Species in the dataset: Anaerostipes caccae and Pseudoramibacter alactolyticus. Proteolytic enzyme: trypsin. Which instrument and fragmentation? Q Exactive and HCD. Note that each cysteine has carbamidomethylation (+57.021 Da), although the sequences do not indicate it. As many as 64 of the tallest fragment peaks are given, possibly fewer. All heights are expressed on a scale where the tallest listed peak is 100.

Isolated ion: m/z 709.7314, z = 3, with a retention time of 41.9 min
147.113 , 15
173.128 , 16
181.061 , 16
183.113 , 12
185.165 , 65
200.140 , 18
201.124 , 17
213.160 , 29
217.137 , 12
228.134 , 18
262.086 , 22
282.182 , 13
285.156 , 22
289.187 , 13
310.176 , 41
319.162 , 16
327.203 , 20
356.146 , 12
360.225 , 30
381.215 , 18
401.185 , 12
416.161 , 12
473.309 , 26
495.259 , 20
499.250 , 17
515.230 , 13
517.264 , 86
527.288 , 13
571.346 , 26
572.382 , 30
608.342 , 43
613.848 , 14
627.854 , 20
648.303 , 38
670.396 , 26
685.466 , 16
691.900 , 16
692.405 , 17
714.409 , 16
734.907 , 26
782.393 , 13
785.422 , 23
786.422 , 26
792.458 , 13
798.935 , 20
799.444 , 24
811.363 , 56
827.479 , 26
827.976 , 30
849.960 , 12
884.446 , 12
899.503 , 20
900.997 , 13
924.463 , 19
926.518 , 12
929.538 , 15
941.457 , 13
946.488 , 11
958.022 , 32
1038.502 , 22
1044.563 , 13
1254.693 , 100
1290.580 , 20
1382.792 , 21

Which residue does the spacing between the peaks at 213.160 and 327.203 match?
With a residue mass of 114.043, asparagine (N) matches the gap of 114.043.

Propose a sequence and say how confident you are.
VINM[+15.9949]ATVKPLDDELVIAAAK
Posterior probability: 99%

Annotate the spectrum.
y1+ 147.113; a2+ 185.165; y2-H2O+ 200.140; y2-NH3+ 201.124; b2+ 213.160; y3+ 289.187; b3-NH3+ 310.176; b3+ 327.203; y4+ 360.225; y5+ 473.309; y6+ 572.382; y12++ 627.854; y7+ 685.466; y13++ 691.900; y13++ isotope 692.405; y16++ 827.479; y16++ isotope 827.976; y17++ 900.997; y9+ 929.538; y18++ 958.022; y10+ 1044.563; y12+ 1254.693; y13+ 1382.792